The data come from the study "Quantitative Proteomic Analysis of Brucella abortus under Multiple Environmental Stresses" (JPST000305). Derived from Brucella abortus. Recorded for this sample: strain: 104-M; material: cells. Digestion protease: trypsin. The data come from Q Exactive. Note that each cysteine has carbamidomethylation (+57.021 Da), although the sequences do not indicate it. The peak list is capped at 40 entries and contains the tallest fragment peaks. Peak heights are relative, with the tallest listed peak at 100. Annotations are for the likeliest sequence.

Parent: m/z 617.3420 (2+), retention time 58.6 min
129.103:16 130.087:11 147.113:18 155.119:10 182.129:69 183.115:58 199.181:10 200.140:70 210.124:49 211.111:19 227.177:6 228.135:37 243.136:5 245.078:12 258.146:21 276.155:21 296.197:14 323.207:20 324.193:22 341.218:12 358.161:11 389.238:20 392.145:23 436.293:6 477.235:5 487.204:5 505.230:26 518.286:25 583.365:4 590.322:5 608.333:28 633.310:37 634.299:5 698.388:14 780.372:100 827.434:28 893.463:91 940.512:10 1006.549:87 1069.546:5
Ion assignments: 780.372 = y6 | 893.463 = y7 | 1006.549 = y8 | 200.140 = a2 | 210.124 = b2-H2O | 633.310 = y5 | 228.135 = b2 | 608.333 = parent-H2O²⁺ | 827.434 = b7-H2O | 505.230 = int LFDE | 518.286 = y4 | 392.145 = int FDE | 324.193 = b3-NH3 | 258.146 = y2-H2O | 276.155 = y2 | 323.207 = b3-H2O | 389.238 = y3 | 211.111 = b2-NH3 | 147.113 = y1 | 129.103 = y1-H2O | 698.388 = b6-H2O | 341.218 = b3 | 245.078 = int DE | 130.087 = y1-NH3 | 358.161 = int DEI | 940.512 = b8-H2O | 199.181 = int IL-CO | 227.177 = int IL | 436.293 = b4-H2O | 243.136 = int EI | 1069.546 = b9-H2O | 487.204 = int DEIE | 583.365 = b5-H2O
Possible peptides:
#1 QVILFDEIEK: 0.99
Molecular formula: C57H92N12O18 | Error: +3.4 ppm | Explained intensity: 84% | Cleavages seen: 8 of 9 | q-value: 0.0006 | Protein match: Chaperone protein ClpB (clpB, Q57B27) | Organism: Brucella abortus | Neutral mass: 1232.669 Da | Cleavage: one end was not made by the enzyme | Residues the ladder does not order: Q1-V2